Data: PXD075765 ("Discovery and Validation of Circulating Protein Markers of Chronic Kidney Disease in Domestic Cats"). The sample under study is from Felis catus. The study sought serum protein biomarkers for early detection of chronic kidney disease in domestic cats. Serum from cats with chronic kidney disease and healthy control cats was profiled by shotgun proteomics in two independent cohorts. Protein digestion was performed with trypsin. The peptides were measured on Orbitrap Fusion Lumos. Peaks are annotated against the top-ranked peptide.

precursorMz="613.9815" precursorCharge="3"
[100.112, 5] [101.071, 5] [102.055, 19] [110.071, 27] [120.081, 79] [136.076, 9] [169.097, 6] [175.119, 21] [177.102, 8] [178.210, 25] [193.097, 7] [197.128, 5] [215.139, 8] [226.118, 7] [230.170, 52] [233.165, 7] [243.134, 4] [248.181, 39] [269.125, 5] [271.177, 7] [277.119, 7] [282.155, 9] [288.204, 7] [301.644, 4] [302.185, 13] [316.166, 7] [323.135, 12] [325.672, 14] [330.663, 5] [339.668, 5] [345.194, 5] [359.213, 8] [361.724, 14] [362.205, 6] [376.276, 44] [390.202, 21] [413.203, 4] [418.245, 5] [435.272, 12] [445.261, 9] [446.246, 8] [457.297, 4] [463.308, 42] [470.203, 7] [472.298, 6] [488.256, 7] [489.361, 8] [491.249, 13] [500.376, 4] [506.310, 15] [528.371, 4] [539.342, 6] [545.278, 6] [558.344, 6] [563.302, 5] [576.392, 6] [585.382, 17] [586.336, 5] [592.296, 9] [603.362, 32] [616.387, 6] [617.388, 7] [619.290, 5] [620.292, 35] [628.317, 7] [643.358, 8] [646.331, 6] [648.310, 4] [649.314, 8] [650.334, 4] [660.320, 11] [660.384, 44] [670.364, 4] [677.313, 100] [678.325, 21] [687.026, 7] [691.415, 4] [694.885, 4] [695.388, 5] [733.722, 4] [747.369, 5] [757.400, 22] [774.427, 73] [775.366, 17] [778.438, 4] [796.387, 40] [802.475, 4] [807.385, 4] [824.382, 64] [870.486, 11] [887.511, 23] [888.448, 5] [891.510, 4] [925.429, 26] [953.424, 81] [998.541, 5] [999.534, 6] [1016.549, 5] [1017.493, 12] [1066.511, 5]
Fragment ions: immonium E at 102.06, immonium F at 120.08, PA internal at 169.10, y1 at 175.12, EI-CO internal at 215.14, GPA internal at 226.12, tag ion at 230.17, EI internal at 243.13, NGP internal at 269.13, y2-NH3 at 271.18, FE internal at 277.12, y2 at 288.20, y5^2 at 302.19, PAF internal at 316.17, a1 at 362.21, b1 at 390.20, y3-NH3 at 418.25, y3 at 435.27, b2 at 491.25, y4 at 506.31, y5-NH3 at 586.34, a3 at 592.30, y5 at 603.36, b3 at 620.29, y6-NH3 at 643.36, a4 at 649.31, y6 at 660.38, b4 at 677.31, y7-NH3 at 757.40, y7 at 774.43, a5 at 796.39, b5 at 824.38, y8-NH3 at 870.49, y8 at 887.51, a6 at 925.43, b6 at 953.42, y9-H2O at 998.54, y9-NH3 at 999.53, y9 at 1016.55, b7 at 1066.51
First choice: [+229.1629]-C[+57.0215]TEGFEINGPAFIR
ID confidence: 99%
Mods: a TMT 6/10/11-plex tag on the N-terminus and carbamidomethylation on C1; Chemical formula: C79[13C]4H127N20[15N]O24S; Monoisotopic mass: 1838.9188 Da; Mass error: +2.1 ppm; Backbone bonds with an ion: 13 of 13; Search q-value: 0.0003; Protein's organism: Felis catus; Precursor neutral mass: 1838.923 Da; Residues whose order the peaks leave open: none